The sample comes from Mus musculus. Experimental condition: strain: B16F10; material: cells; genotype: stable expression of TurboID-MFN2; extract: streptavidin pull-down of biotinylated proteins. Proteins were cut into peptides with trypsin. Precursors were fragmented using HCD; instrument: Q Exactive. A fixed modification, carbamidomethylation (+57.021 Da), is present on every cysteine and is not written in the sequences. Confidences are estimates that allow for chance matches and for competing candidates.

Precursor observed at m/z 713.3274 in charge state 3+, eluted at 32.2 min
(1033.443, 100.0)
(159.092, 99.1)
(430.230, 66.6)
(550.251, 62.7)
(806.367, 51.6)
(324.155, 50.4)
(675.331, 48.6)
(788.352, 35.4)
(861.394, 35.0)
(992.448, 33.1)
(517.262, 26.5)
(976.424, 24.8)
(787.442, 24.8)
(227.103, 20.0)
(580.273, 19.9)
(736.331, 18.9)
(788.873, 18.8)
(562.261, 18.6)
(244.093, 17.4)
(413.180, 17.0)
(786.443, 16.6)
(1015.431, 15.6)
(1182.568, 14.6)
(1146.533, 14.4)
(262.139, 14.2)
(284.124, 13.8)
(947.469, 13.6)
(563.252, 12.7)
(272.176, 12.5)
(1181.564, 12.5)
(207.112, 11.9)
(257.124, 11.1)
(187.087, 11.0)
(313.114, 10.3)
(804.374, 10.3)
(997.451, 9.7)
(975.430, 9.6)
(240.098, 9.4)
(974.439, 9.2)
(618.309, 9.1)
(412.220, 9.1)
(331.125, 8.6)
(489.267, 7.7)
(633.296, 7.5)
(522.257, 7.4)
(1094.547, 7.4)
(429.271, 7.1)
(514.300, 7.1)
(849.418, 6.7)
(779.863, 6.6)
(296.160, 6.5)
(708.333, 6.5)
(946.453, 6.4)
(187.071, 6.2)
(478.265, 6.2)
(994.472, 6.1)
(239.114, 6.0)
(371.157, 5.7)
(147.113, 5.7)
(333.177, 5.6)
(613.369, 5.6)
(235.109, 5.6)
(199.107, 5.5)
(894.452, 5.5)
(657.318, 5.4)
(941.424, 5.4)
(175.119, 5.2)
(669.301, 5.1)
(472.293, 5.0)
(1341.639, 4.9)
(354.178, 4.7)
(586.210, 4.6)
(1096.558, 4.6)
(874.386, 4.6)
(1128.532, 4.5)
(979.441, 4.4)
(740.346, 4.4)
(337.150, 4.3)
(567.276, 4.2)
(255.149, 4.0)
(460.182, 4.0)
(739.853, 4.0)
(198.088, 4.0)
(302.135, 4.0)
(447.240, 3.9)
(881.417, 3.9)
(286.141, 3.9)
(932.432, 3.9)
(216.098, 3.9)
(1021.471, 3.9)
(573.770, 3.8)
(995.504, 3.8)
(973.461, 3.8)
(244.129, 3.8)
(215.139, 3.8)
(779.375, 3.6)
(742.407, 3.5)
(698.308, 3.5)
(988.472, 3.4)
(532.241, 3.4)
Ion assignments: {"147.113": "y1", "262.139": "y2", "333.177": "y3", "430.230": "y4", "517.262": "y5", "618.309": "y6", "675.331": "y7", "804.374": "y8", "861.394": "y9", "976.424": "y10", "1033.443": "y11", "1146.533": "y12", "573.770": "y12²⁺", "941.424": "y18²⁺", "257.124": "b2", "354.178": "b3", "580.273": "b5", "806.367": "b7", "992.448": "b8", "244.129": "y2-H2O", "412.220": "y4-H2O", "657.318": "y7-H2O", "1015.431": "y11-H2O", "932.432": "y18-H2O²⁺", "239.114": "b2-H2O", "240.098": "b2-NH3", "337.150": "b3-NH3", "562.261": "b5-H2O", "563.252": "b5-NH3", "788.352": "b7-H2O", "974.439": "b8-H2O", "975.430": "b8-NH3", "187.071": "int GE", "199.107": "int PE-CO", "227.103": "int PE", "244.093": "int GEG", "284.124": "int PAD", "286.141": "int IGD", "324.155": "int PPE", "371.157": "int SPAD", "413.180": "int PEW", "550.251": "int PPEPE", "736.331": "int PPEPEW", "159.092": "imm. W"}
Candidate peptides:
1. QQPPEPEWIGDGEGTSPADK 0.99
Mods: none; Formula: C92H136N24O35; Monoisotopic mass: 2136.9600 Da; Precursor mass error: +0.2 ppm; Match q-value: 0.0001; Protein match: ATP-binding cassette sub-family F member 1 (Abcf1, Q6P542); Residues: 7-26; Measured neutral mass: 2136.960 Da; Residues the ladder does not order: P4-E5, P6-E7